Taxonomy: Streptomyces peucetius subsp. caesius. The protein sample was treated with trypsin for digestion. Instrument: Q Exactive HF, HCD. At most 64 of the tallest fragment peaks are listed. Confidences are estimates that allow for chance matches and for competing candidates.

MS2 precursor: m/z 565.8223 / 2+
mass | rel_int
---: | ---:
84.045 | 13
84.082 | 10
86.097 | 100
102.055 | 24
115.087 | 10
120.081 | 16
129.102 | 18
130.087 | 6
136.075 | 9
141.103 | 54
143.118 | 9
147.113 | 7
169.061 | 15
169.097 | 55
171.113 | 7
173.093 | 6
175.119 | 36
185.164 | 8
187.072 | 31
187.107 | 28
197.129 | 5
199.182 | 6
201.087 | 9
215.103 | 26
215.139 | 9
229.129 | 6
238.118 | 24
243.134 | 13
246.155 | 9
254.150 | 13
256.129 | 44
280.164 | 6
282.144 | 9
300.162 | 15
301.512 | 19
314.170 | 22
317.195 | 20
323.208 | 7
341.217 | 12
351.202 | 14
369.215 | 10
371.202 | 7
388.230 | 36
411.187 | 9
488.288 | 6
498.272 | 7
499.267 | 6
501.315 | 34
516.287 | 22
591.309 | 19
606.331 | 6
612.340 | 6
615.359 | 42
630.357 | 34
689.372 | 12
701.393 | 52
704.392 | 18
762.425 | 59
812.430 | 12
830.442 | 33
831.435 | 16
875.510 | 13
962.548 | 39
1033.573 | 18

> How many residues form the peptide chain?
Residues: 11.

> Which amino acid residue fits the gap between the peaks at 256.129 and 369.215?
The gap amounts to 113.086; the matching residue is leucine or isoleucine (L/I) at residue mass 113.084.

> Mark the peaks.
175.119  y1
246.155  y2
317.195  y3
388.230  y4
762.425  y7
875.510  y8
962.548  y9
1033.573  y10
169.097  b2
256.129  b3
369.215  b4
516.287  b5
615.359  b6
229.129  y2-NH3
300.162  y3-NH3
371.202  y4-NH3
499.267  y5-NH3
238.118  b3-H2O
351.202  b4-H2O
498.272  b5-H2O
141.103  a2
341.217  a4
488.288  a5
84.045  imm. Q-NH3
86.097  imm. L/I
120.081  imm. F

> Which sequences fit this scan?
  PASLFVQAAAR (prob. 0.99)

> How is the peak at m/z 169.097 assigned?
m/z: 169.097 | Ion: b2 | Description: the first 2 residues (PA), charge 1+

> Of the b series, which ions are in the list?
b2, b3, b4, b5 and b6.